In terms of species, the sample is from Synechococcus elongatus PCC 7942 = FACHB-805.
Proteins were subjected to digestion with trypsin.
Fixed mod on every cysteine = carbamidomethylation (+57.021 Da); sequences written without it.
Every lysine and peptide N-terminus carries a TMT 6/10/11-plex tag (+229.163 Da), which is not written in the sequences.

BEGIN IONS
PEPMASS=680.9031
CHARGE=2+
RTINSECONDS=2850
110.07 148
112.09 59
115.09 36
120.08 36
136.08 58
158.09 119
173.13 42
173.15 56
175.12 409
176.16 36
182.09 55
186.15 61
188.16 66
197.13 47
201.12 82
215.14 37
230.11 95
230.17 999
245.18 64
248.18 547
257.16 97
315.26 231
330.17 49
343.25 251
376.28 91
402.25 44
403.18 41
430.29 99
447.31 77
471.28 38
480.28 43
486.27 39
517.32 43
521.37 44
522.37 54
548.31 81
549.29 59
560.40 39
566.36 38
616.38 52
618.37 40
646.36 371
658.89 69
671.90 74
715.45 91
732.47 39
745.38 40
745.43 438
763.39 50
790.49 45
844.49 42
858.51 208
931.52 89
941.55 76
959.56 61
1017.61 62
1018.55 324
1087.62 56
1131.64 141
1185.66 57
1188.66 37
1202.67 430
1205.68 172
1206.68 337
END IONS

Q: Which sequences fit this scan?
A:
1. LSSEVITQVR | secure, 99%

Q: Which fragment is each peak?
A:
ion	m/z
imm. R-NH3	112.09
y1-NH3	158.09
y1	175.12
int. IT-H2O	197.13
int. IT	215.14
int. TQ	230.11
intact tag	230.17
y2-NH3	257.16
a1	315.26
b1	343.25
y3	402.25
int. SSEV	403.18
b2	430.29
y4-NH3	486.27
b3	517.32
y5	616.38
a4	618.37
b4	646.36
p-H2O^2	671.90
y6	715.45
b5	745.43
y7	844.49
b6	858.51
y8	931.52
b7-H2O	941.55
b7	959.56
y9	1018.55
b8	1087.62